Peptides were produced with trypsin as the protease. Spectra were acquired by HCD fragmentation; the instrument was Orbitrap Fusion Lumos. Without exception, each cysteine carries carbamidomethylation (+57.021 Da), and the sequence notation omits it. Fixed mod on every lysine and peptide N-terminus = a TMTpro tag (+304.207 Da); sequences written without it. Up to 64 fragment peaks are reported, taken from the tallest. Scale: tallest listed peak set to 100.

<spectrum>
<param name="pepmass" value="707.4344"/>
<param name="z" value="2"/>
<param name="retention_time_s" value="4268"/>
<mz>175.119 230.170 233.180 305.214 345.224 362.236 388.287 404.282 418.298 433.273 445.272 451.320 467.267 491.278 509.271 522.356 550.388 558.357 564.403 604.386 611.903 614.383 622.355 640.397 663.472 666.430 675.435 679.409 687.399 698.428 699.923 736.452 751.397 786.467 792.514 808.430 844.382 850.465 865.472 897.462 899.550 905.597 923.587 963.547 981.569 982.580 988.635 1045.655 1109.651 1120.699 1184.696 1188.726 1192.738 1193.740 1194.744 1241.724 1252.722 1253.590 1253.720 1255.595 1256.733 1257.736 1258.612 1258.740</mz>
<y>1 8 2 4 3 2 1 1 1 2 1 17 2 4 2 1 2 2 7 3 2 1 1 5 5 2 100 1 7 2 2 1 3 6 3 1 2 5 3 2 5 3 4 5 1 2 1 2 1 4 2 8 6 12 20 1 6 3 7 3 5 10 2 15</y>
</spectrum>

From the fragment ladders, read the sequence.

The precursor sits at m/z 707.4344 with charge 2+, so the neutral mass is 1412.854 Da.

y series from the C-terminal end, starting value H2O + H+ (19.018):
y1 451.320: +432.302 = K(+304.21)
y2 564.403: +113.083 = L/I
y3 663.472: +99.069 = V
y4 792.514: +129.042 = E
y5 905.597: +113.083 = L/I
From the final y ion to the full peptide (MH+): 508.26 = a gap, perhaps G + M(+15.99), after taking off the terminal +304.21

We read the b series from the N-terminus, starting from a proton (1.007):
b1 362.236: +361.229 = G with the terminal +304.21
b2 509.271: +147.035 = M(+15.99)
b3 622.355: +113.084 = L/I
b4 751.397: +129.042 = E
b5 850.465: +99.068 = V
b6 963.547: +113.082 = L/I
Difference between MH+ less water and the last b ion: 432.30 = K(+304.21)

The peptide GM(+15.99)LEVIK is the match, with a theoretical mass of 1412.856 Da. These steps cannot tell L from I.

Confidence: almost certain
Assigned peaks:
intact tag: 305.214
b1: 362.236
b2-CH4SO: 445.272
y1: 451.320
b2: 509.271
b3-CH4SO: 558.357
y2: 564.403
b3: 622.355
y3: 663.472
p-CH4SO++: 675.435
b4-CH4SO: 687.399
p-H2O++: 698.428
b4: 751.397
b5-CH4SO: 786.467
y4: 792.514
b5: 850.465
b6-CH4SO: 899.550
y5: 905.597
b6: 963.547
y6-CH4SO: 988.635